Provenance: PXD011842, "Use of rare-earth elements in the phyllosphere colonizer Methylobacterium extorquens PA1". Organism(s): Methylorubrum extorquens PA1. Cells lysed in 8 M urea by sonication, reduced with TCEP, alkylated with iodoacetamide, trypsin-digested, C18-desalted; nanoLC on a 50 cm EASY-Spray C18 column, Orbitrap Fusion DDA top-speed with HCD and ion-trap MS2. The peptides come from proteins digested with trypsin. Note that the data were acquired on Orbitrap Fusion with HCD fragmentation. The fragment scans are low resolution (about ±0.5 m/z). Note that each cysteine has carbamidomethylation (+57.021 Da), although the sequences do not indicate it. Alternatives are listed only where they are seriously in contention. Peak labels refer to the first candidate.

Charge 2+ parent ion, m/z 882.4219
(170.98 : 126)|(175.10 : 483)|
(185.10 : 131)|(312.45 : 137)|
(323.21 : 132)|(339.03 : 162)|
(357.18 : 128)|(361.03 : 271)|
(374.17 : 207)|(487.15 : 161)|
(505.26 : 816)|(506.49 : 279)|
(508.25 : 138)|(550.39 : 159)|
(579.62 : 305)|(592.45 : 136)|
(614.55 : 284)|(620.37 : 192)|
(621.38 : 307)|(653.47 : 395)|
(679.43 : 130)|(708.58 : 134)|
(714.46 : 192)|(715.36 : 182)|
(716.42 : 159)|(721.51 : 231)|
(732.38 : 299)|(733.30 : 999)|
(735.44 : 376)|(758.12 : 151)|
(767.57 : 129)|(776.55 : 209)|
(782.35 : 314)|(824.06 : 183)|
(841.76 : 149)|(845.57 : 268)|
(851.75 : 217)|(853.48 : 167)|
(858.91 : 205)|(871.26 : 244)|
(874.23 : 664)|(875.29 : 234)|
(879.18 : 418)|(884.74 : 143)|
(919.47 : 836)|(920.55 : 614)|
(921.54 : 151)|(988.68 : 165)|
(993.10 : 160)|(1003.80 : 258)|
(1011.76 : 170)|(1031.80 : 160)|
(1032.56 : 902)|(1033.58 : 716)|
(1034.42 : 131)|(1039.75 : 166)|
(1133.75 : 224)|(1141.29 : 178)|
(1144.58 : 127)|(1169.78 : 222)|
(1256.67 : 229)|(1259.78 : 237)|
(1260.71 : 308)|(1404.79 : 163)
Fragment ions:
733.30 y_6
1032.56 y_8
919.47 y_7
505.26 y_4
1033.58 y_8+i
920.55 y_7+i
175.10 y_1
732.38 b_6
361.03 b_3
845.57 b_7
1259.78 b_10
1256.67 y_10
1169.78 y_9
374.17 y_3
620.37 y_5
714.46 b_6-H2O
487.15 y_4-H2O
508.25 b_4
357.18 y_3-NH3
1144.58 b_9
Shortlist:
1. [Formyl]-FGQFSHLWIDMAQR (medium, 75%)
Neutral mass: 1762.829 Da